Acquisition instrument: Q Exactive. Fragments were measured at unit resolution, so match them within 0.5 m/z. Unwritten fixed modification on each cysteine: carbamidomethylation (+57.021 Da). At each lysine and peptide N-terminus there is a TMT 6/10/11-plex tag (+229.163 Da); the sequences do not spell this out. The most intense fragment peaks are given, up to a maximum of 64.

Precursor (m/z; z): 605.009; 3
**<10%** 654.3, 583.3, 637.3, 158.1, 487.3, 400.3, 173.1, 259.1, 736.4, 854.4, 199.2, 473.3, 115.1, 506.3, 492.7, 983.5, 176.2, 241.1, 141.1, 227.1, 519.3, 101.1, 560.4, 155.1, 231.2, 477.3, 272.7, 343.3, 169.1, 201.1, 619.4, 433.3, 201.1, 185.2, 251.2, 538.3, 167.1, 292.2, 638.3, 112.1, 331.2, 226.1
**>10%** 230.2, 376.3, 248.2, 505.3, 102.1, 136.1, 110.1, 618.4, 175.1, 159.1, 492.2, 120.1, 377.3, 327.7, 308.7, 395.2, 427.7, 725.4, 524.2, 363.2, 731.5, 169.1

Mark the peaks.
376.3 = y1 +K; 505.3 = y2 +E; 618.4 = y3 +L; 731.5 = y4 +L; 583.3 = b3 +HTD; 292.2 = b3++; 654.3 = b4 +A; 327.7 = b4++; 725.4 = b5 +A; 363.2 = b5++; 854.4 = b6 +E; 427.7 = b6++; 983.5 = b7 +E; 492.2 = b7++; 487.3 = y2-H2O; 110.1 = immonium H; 377.3 = y1 13C; 506.3 = y2 13C; 619.4 = y3 13C

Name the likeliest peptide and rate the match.
HTDAAEEVLLEK, fairly high or MRSIEIEFTTK, very low